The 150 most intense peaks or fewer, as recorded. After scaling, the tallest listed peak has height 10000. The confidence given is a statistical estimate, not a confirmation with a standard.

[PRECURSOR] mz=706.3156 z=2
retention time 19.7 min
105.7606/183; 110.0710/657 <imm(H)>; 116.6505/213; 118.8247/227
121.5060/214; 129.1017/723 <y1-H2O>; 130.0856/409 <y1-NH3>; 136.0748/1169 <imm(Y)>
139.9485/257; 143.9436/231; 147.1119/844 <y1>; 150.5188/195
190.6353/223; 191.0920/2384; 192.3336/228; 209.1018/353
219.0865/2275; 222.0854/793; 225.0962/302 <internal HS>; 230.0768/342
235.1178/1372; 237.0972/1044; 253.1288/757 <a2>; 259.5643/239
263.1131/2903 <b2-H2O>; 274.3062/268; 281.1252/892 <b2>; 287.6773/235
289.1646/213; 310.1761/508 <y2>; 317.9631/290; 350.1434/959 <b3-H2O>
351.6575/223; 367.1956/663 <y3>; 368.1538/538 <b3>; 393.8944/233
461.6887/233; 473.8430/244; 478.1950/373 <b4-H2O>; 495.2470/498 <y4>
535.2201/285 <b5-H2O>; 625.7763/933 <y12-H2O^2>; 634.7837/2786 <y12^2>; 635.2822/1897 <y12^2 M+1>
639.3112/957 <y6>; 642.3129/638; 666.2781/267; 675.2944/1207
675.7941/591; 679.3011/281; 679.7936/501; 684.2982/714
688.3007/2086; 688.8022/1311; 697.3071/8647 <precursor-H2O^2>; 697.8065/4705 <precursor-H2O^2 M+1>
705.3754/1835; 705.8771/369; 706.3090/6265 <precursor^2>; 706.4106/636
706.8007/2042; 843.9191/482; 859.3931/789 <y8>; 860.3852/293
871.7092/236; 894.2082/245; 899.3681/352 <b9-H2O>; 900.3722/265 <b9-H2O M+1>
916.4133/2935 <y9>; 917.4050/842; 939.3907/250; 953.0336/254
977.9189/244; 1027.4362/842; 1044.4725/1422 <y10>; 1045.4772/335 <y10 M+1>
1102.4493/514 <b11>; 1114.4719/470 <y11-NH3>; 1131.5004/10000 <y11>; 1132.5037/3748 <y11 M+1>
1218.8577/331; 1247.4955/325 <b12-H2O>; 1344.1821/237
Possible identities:
1. [Acetyl]-THSQGGYGSQGYK, probability 0.99
PTMs: acetylation on the N-terminus; Molecular formula: C60H86N18O22; Bond coverage: 10 of 12; Protein: Phenylalanine--tRNA ligase alpha subunit (FARSA, Q9Y285); Protein's organism: Homo sapiens

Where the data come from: The sample was obtained from Homo sapiens. Proteins were proteolysed with trypsin. Fragmentation | HCD.